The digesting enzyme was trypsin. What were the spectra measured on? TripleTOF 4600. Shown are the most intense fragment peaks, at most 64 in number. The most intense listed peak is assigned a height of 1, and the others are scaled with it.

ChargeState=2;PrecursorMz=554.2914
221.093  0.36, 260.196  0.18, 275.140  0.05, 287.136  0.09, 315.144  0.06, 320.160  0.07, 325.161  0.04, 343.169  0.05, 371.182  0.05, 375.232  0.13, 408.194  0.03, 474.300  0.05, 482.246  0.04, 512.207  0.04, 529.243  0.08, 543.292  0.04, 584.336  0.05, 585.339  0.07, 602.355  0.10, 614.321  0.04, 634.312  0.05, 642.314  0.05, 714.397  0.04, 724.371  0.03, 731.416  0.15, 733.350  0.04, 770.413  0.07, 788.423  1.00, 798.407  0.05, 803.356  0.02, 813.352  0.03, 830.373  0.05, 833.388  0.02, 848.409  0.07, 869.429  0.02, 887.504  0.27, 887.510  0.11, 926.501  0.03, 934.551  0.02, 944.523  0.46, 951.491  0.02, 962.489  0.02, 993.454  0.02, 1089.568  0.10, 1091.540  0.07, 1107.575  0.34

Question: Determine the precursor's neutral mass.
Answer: Neutral mass = 2 × (m/z − 1.00728) = 1106.568 Da.

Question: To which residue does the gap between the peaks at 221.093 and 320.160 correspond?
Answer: The distance between the peaks is 99.067, which fits the residue mass of valine (V), 99.068.

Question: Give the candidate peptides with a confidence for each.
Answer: YGVGEQVDLK
Reliability: very strong
Runners-up: none

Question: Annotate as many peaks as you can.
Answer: y2 (260.196) | y4 (474.300) | y5 (602.355) | y7 (788.423) | y9 (944.523) | b2 (221.093) | b3 (320.160) | b7 (733.350) | y5-H2O (584.336) | y7-H2O (770.413) | y9-H2O (926.501) | b8-H2O (830.373) | prec (1107.575)

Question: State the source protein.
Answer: Endoplasmic reticulum transmembrane protein (bcap31.L, Q6DFT8), residues 73 to 82.

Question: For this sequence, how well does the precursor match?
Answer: Error +6.7 ppm vs. calculated m/z 554.2877.